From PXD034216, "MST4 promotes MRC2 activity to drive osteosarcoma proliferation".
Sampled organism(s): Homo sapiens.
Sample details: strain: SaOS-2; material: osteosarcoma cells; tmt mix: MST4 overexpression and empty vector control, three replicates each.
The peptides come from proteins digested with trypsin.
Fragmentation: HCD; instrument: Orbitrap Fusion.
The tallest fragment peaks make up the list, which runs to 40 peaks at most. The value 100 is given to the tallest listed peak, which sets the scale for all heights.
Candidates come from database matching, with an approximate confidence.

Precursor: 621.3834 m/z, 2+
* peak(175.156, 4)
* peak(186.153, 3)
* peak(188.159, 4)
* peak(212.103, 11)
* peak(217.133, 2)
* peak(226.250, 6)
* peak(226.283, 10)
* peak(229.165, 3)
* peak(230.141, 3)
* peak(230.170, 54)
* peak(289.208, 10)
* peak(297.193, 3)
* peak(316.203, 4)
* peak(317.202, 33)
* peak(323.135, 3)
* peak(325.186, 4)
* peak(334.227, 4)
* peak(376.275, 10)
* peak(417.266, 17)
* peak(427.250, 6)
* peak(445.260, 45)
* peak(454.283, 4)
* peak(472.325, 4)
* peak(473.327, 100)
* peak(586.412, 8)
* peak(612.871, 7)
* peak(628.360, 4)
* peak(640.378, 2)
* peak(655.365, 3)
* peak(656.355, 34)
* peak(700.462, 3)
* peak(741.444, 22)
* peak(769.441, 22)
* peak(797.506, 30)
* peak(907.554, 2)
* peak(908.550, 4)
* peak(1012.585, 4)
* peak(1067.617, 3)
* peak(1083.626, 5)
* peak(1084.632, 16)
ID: [TMT6plex]-SQPNIPK[TMT6plex] [firm]
Modifications: a TMT 6/10/11-plex tag on the N-terminus and a TMT 6/10/11-plex tag on K7
Theoretical neutral mass: 1240.7545 Da
Mass error: -1.8 ppm
Matched intensity: 81%
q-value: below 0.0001
Protein match: 7-dehydrocholesterol reductase (DHCR7, Q9UBM7)
Protein positions: 5-11
Protein's organism: Homo sapiens
Stretches of unproven order: P3-N4
Matched peaks: 212.10 int(PN); 230.17 cleaved tag; 289.21 a1; 317.20 b1; 325.19 int(PNI); 376.28 y1; 417.27 a2; 427.25 b2-H2O; 445.26 b2; 473.33 y2; 586.41 y3; 612.87 prec-NH3++; 628.36 a4; 656.36 b4; 741.44 a5; 769.44 b5; 797.51 y5